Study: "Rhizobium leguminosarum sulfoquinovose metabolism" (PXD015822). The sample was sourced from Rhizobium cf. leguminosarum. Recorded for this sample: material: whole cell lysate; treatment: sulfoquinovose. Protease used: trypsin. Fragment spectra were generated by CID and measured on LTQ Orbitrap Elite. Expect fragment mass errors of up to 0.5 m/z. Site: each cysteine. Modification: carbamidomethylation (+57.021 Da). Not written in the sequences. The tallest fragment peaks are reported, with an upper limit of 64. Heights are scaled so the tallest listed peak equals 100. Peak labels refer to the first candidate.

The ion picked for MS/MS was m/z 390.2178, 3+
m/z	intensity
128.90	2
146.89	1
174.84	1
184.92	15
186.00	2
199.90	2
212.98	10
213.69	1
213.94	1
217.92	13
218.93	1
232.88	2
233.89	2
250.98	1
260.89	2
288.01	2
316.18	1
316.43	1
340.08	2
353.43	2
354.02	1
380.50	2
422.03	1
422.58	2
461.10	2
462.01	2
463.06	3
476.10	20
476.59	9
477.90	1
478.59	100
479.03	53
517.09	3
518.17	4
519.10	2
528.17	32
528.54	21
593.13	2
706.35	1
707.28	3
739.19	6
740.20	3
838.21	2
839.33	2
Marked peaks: 217.92 [y2], 462.01 [y4], 593.13 [y5], 478.59 [y8 2+], 528.17 [y9 2+], 212.98 [b2], 463.06 [b4], 707.28 [b6], 476.10 [b8 2+], 128.90 [y1-H2O], 184.92 [a2]
Best candidate: IVLHLMEDAK
Probability correct: 0.99
Lower-ranked matches: n/a
Modifications: none
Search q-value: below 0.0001